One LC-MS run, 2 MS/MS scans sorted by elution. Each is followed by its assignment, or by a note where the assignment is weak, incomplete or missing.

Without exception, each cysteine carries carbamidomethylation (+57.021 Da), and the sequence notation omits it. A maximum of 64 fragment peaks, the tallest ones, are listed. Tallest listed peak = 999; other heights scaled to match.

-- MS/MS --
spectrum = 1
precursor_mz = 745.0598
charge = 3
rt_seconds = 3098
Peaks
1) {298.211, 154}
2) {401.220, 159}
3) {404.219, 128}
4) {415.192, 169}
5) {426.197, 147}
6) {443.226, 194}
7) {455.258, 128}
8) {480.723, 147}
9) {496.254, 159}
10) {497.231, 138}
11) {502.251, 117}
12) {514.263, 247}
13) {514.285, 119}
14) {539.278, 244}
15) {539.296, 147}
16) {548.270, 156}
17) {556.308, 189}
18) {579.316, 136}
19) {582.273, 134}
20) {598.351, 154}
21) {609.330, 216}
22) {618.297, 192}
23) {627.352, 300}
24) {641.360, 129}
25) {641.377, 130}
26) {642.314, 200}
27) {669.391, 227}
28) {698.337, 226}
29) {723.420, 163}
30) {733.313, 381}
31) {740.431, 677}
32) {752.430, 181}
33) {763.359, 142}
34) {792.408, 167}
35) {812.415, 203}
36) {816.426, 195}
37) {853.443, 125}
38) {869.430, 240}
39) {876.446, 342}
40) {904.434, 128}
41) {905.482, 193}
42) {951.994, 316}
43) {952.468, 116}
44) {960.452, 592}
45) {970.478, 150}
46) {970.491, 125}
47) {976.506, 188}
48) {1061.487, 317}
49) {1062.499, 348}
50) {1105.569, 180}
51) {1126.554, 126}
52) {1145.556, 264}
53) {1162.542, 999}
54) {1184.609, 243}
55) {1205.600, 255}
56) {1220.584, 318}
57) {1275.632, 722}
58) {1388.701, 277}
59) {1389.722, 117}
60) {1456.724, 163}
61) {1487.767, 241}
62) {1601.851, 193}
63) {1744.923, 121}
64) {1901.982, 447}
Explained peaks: none
Matches: unknown

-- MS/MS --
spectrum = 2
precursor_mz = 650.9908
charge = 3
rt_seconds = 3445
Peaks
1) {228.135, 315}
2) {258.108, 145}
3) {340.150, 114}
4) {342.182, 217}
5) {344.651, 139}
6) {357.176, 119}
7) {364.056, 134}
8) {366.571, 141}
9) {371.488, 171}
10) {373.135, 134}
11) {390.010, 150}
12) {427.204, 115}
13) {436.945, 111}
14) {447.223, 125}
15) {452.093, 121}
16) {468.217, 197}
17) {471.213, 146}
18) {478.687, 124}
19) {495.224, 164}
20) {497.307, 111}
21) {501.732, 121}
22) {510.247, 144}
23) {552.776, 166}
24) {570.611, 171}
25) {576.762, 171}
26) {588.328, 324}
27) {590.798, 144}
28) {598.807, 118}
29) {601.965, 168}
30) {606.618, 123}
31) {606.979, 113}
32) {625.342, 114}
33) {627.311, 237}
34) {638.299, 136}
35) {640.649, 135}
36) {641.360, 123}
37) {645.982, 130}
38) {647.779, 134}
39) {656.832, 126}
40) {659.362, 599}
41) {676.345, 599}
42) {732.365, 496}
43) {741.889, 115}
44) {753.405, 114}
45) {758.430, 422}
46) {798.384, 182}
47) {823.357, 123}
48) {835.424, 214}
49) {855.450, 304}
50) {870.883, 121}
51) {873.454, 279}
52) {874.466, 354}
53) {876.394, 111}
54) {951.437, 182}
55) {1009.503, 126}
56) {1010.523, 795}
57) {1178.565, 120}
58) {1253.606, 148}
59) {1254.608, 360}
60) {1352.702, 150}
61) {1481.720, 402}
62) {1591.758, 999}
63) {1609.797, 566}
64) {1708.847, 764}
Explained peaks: none
Matches: not identified

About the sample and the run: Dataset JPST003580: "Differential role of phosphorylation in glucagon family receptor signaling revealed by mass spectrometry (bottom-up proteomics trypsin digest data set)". The sample material stems from Homo sapiens. The sample: strain: FreeStyle 293-F; material: cells; treatment: glucagon (1-29); dose: 1 µM; time: 10 min. Protease: trypsin.